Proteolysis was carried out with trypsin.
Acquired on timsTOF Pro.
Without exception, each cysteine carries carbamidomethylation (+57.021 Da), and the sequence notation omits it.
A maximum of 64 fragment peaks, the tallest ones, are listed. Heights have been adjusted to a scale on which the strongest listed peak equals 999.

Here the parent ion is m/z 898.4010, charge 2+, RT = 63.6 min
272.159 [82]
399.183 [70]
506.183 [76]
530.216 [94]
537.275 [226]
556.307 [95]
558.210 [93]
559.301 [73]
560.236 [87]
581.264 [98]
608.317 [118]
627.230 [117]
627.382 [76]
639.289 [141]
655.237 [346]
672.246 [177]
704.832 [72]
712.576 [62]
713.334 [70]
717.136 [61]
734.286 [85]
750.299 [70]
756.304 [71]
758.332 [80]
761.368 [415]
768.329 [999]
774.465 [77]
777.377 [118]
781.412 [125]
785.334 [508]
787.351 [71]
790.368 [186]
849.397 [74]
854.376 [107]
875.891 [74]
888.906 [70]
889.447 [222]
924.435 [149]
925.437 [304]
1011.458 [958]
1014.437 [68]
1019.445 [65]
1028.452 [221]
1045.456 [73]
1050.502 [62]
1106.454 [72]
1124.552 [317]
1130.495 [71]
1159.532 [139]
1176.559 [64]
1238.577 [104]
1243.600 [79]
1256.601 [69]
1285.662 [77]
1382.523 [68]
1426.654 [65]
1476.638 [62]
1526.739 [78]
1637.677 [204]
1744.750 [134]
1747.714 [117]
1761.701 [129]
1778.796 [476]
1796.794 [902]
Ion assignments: y6 at 768.329 | y9 at 1011.458 | b7 at 785.334 | y13²⁺ at 761.368 | b6-NH3 at 655.237 | y10 at 1124.552 | y4 at 537.275 | b10 at 1028.452 | b6 at 672.246 | y8 at 924.435 | y5 at 608.317 | b8-H2O at 854.376 | y11 at 1238.577 | a5 at 530.216 | b5 at 558.210 | y7-H2O at 849.397
Proposed peptides:
1. CGGPWNISGVCASQFR, confident
Molecular formula: C76H114N24O23S2
Error: -3.1 ppm
Share of listed intensity explained: 46%
Bonds covered: 8 of 15
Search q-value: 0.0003
Measured neutral mass: 1794.787 Da
Order not fixed by the main ion series: C1-G3, P4-W5, G9-V10, S13-R16